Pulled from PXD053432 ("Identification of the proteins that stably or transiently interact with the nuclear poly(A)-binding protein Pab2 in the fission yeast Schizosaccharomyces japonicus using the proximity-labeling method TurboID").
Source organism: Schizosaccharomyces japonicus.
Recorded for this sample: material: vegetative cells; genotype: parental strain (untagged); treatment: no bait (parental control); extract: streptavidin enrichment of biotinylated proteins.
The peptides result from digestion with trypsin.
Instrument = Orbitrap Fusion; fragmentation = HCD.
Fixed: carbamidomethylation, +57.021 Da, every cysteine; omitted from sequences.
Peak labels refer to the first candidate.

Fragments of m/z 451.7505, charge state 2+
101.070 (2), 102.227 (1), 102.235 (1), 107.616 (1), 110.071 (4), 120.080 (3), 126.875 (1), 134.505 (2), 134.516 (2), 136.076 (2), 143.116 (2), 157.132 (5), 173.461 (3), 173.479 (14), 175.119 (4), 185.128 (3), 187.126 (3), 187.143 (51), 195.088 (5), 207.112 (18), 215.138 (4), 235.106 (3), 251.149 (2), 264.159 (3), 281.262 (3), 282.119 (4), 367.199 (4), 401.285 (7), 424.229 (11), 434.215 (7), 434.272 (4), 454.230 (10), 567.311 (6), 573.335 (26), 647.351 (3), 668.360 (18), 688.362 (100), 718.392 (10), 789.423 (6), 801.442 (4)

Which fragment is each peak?
175.119 -> y(1) +R, 401.285 -> y(3) +LL, 573.335 -> y(5) +GD, 688.362 -> y(6) +D, 801.442 -> y(7) +I, 215.138 -> b(2) +TI, 187.143 -> a(2)

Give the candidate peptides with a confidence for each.
TIDGDLLR
Estimated confidence: 98%

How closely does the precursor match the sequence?
With a calculated m/z of 451.7507, the error comes to -0.5 ppm.

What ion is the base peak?
The annotation at m/z 688.362 is y(6), which stands for the last 6 residues (DGDLLR), charge 1+.

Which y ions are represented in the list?
y1, y3, y5, y6 and y7.

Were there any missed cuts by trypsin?
Zero missed sites.